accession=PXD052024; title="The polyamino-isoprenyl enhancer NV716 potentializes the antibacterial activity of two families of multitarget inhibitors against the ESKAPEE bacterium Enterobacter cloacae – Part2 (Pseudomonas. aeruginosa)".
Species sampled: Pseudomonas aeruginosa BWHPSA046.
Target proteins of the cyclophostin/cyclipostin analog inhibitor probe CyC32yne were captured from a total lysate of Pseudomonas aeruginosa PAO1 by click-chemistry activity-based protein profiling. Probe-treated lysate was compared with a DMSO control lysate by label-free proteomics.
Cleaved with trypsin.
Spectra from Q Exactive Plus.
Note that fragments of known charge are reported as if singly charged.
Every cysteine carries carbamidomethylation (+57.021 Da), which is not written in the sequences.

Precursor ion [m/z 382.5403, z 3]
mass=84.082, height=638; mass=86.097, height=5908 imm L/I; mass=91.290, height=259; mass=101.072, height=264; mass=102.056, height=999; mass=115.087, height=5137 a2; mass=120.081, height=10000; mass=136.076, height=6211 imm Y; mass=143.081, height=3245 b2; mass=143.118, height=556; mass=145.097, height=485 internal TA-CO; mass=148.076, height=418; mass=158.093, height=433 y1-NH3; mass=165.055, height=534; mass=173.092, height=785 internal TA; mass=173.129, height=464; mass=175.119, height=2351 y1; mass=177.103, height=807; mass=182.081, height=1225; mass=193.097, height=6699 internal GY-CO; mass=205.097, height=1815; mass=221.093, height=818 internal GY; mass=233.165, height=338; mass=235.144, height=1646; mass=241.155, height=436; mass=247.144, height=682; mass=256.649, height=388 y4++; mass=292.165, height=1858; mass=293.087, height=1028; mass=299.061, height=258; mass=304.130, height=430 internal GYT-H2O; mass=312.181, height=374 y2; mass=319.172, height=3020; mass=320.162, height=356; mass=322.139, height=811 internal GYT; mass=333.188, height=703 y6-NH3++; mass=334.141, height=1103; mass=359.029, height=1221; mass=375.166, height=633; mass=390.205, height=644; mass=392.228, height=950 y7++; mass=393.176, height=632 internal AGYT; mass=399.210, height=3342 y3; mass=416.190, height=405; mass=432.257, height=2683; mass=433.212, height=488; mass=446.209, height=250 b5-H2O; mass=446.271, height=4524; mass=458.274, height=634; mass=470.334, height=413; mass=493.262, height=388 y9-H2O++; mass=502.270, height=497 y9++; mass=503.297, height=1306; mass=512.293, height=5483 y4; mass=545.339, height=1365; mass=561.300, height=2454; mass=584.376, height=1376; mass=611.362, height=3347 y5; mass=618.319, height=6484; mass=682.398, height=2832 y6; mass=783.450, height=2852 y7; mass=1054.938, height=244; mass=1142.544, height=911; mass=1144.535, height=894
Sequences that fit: {"AAGYTAVISHR": "high"}
Molecular formula: C50H80N16O15
Explained intensity: 50%
Cleavages seen: 8 of 10
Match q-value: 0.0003
Measured neutral mass: 1144.599 Da
Order not shown by the fragments: G3-Y4